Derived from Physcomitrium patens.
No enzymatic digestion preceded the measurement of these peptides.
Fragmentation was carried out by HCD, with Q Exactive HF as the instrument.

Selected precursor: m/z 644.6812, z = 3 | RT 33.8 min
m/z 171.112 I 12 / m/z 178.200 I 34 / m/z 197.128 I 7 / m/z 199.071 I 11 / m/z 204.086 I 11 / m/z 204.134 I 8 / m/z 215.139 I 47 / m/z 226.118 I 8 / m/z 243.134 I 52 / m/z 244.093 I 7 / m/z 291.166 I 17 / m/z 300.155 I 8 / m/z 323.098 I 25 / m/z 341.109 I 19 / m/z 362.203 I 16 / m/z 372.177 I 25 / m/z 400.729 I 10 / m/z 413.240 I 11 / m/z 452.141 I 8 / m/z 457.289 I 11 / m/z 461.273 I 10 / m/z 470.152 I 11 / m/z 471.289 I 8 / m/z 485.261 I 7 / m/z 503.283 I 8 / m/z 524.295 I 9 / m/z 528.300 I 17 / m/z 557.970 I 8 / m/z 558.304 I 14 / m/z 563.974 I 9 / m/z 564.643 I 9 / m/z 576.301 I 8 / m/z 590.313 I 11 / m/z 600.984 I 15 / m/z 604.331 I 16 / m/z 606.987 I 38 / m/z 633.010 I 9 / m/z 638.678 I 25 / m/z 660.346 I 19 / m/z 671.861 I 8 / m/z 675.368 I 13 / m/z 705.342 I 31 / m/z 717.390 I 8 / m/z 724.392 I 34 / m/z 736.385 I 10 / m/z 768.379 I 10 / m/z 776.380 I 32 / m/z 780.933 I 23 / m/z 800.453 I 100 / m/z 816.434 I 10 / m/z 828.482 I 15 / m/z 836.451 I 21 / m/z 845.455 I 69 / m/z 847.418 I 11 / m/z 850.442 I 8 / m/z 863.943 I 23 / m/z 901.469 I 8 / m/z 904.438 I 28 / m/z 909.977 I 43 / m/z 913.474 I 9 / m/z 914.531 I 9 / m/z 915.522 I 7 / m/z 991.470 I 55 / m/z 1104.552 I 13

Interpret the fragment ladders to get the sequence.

Precursor record: m/z 644.6812 | charge 3+ | neutral mass 1931.022 Da.

y ladder (C-terminus first), start = water + proton (19.018):
y2 204.134: +185.116 = possibly G + K
y3 291.166: +87.032 = S
y4 362.203: +71.037 = A
y5 461.273: +99.070 = V
y6 590.313: +129.040 = E
y7 705.342: +115.029 = D
y8 776.380: +71.038 = A
y9 847.418: +71.038 = A
y10 904.438: +57.020 = G
y11 991.470: +87.032 = S
y12 1104.552: +113.082 = L/I
Subtracting the last y ion from MH+: 827.48 = a gap (residues unknown)

b ions: N-terminus first, starting mass one proton (1.007):
b2 243.134: +242.127 = possibly E + L/I, or K + N
b3 372.177: +129.043 = E
b4 485.261: +113.084 = L/I
b(n) 828.482: +343.221 = a gap (residues unknown)

What the steps support is (242.127 Da)EL(343.221 Da)LSGAADEVAS(185.116 Da); they leave the rest open. Each L may be isoleucine.

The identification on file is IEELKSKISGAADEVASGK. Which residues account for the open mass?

IE accounts for the 242.127 gap (calc. 242.127).
KSK accounts for the 343.221 gap (calc. 343.222).
GK accounts for the 185.116 gap (calc. 185.116).
Its calculated mass is 1931.021 Da, and the precursor gives 1931.022.

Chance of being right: 99%
Peak identities:
171.11 VA internal
204.13 y2
215.14 a2
243.13 b2
291.17 y3
300.16 EVA internal
362.20 y4
372.18 b3
461.27 y5
471.29 b8 2+
485.26 b4
563.97 y17 3+
590.31 y6
606.99 y18 3+
638.68 precursor-H2O 3+
660.35 y14 2+
671.86 b13 2+
705.34 y7
724.39 y15 2+
736.39 b14 2+
776.38 y8
780.93 y16 2+
828.48 b7
836.45 y17-H2O 2+
845.46 y17 2+
847.42 y9
901.47 y18-NH3 2+
904.44 y10
909.98 y18 2+
991.47 y11
1104.55 y12